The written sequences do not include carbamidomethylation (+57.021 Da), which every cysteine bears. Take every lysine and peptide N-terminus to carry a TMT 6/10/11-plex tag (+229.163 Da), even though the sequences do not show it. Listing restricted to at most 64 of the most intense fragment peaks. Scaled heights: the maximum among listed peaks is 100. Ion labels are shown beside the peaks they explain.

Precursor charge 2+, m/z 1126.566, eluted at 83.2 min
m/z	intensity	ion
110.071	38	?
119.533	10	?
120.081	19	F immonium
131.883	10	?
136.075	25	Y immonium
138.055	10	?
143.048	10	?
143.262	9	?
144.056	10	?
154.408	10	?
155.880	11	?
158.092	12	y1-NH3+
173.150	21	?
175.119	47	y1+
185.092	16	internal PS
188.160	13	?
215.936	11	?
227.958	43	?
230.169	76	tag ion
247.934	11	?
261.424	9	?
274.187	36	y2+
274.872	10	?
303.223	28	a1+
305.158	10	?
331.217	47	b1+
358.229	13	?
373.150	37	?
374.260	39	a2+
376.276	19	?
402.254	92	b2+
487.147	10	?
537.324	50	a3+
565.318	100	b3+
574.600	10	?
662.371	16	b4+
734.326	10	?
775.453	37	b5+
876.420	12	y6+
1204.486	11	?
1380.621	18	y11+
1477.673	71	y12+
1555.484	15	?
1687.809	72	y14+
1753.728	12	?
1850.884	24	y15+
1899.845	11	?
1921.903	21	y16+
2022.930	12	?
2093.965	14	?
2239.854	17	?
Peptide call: TAYPIPSSCGLYYFEVR
Match confidence: very high, 99%
Mods: only the fixed ones; Matched intensity: 66%; Cleavages seen: 9 of 16; Observed mass: 2251.117 Da; Residues the ladder does not order: S7-L11, Y12-E15

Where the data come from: Taxonomy: Drosophila melanogaster. The sample: material: embryos; time: 18-24 h after egg laying; extract: anti-HA immunoprecipitation; mixed conditions: BRWD3-HA IP and Oregon-R control IP, 3 replicates each. Digest: trypsin. MS/MS on Orbitrap Fusion, fragmentation by HCD.